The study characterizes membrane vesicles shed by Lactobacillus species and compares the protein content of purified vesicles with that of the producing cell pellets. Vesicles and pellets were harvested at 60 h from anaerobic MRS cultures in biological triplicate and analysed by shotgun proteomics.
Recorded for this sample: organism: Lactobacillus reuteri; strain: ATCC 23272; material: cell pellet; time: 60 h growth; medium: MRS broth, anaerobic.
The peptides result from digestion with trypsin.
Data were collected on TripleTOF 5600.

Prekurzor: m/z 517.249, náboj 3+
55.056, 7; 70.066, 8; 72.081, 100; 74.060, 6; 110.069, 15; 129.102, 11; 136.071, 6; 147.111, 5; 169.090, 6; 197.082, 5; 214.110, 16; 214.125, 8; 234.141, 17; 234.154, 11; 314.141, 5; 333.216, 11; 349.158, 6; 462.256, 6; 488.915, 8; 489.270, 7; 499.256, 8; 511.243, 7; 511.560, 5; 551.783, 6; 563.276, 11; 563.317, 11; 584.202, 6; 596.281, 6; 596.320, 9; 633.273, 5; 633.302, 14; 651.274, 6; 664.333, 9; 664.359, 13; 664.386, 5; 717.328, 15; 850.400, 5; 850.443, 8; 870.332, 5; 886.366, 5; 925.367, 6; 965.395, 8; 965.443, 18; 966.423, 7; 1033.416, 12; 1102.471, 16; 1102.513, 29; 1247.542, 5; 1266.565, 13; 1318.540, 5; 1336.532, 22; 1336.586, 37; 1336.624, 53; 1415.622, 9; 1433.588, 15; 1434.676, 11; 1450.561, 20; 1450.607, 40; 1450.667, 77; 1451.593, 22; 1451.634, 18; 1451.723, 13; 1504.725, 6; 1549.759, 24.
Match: VNAYHDGETTEVSK (prob. 99%)
Chemical formula: C65H100N18O26 | Explained intensity: 48% | Cleavages seen: 12 of 13 | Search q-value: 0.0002 | Observed mass: 1548.725 Da | Order not shown by the fragments: G7-E8
Interpreted peaks: 72.081 is V immonium, 74.060 is y1 2+, 110.069 is H immonium, 129.102 is y1-H2O, 147.111 is y1, 214.125 is b2, 234.141 is y2, 333.216 is y3, 462.256 is y4, 511.243 is precursor-H2O 3+, 511.560 is precursor-NH3 3+, 563.317 is y5, 633.273 is y11 2+, 664.359 is y6, 717.328 is y13-NH3 2+, 850.400 is y8, 886.366 is b8, 965.443 is y9, 1102.513 is y10, 1247.542 is y11-H2O, 1318.540 is y12-H2O, 1336.586 is y12, 1433.588 is y13-NH3, 1450.667 is y13